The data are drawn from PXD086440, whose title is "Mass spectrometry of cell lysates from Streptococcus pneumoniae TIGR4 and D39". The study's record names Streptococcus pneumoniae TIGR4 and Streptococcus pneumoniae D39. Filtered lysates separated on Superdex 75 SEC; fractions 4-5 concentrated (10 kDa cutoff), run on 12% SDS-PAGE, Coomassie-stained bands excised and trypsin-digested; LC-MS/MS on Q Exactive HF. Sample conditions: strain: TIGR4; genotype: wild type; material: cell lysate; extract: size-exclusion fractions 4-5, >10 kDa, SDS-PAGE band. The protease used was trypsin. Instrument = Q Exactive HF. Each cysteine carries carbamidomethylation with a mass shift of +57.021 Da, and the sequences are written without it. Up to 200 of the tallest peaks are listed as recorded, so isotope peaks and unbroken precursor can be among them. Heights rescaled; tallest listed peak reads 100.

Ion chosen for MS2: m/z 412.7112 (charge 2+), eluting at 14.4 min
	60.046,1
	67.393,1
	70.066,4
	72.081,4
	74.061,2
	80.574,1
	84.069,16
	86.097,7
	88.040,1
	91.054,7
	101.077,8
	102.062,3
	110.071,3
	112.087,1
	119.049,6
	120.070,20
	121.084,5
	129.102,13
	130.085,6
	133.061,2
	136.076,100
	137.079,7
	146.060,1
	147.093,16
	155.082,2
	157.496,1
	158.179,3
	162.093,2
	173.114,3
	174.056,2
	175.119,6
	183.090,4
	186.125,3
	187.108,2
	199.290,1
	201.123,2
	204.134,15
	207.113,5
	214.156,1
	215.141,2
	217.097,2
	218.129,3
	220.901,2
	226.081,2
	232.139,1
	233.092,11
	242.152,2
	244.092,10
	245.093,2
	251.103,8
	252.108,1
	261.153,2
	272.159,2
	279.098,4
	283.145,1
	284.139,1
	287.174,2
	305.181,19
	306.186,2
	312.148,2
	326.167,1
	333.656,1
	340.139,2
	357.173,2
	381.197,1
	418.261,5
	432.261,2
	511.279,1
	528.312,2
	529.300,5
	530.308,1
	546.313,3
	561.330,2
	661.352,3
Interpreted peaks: 136.076: imm(Y); 305.181: y(3); 204.134: y(2); 129.102: y(1)-H2O; 244.092: internal DQ; 251.103: a(2); 137.079: imm(Y) 13C; 86.097: imm(L/I); 130.085: y(1)-NH3; 529.300: y(5)-NH3; 279.098: b(2); 186.125: y(2)-H2O; 661.352: y(6); 528.312: y(5)-H2O; 74.061: imm(T); 245.093: internal DQ 13C; 242.152: internal QL; 287.174: y(3)-H2O; 187.108: y(2)-NH3; 272.159: internal LTG; 201.123: y(4)-NH3^2; 215.141: internal LT; 306.186: y(3) 13C; 252.108: a(2) 13C; 214.156: internal QL-CO; 530.308: y(5)-NH3 13C; 88.040: imm(D)
Plausible peptides:
1) YDQLTGK, probability 99%
Formula: C36H57N9O13
Monoisotopic mass: 823.4076 Da
Precursor mass error: +0.3 ppm
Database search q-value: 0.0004
From protein: Amino acid ABC transporter, amino acid-binding protein/permease protein (SPD_1098, A0A0H2ZPN9)
Location: 125-131
Protein's organism: Streptococcus pneumoniae